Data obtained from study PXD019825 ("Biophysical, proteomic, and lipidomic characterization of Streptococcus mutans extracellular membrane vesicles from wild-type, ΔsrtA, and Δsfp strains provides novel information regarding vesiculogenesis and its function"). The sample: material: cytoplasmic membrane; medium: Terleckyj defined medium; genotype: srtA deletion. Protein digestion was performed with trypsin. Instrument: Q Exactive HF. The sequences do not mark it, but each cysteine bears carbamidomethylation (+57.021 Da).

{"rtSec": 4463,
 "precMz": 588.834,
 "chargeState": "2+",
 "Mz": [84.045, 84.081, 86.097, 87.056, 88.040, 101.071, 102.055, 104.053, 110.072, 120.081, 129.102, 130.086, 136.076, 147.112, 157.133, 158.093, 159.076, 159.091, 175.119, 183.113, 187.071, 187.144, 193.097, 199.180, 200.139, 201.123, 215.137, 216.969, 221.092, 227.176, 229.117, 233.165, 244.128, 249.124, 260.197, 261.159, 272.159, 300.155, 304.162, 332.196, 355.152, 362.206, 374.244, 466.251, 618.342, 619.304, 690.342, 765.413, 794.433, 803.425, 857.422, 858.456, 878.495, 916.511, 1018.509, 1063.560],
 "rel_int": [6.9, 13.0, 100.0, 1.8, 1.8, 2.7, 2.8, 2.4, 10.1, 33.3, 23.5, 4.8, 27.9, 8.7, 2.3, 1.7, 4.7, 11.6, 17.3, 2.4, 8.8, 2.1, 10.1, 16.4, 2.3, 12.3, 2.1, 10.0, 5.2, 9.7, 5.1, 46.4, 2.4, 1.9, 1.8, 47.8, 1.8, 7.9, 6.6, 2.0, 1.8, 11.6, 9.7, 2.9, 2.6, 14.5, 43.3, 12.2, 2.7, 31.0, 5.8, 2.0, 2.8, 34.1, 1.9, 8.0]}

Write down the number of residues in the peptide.
10 residues long.

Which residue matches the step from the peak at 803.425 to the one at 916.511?
Taking the difference yields 113.086, in agreement with leucine or isoleucine (L/I), residue mass 113.084.

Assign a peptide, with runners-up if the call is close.
IFLIASVEER
Confidence: confident
Other contenders: none

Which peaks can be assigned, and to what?
mz,ion
86.097,immonium L/I
261.159,b2
233.165,a2
690.342,y6
916.511,y8
120.081,immonium F
803.425,y7
175.119,y1
199.180,int(LI-CO)
619.304,y5
201.123,int(VE-CO)
374.244,b3
227.176,int(LI)
84.045,immonium E-H2O
304.162,y2
229.117,int(VE)
159.076,int(AS)
102.055,immonium E
272.159,int(IAS)
158.093,y1-NH3
Likely co-fragmented peptide: GELIFTAADIK/2 at m/z 589.33, with y1 147.112, b2 187.071, y2 260.197, b3 300.155, y6 618.342, y7 765.413, y8 878.495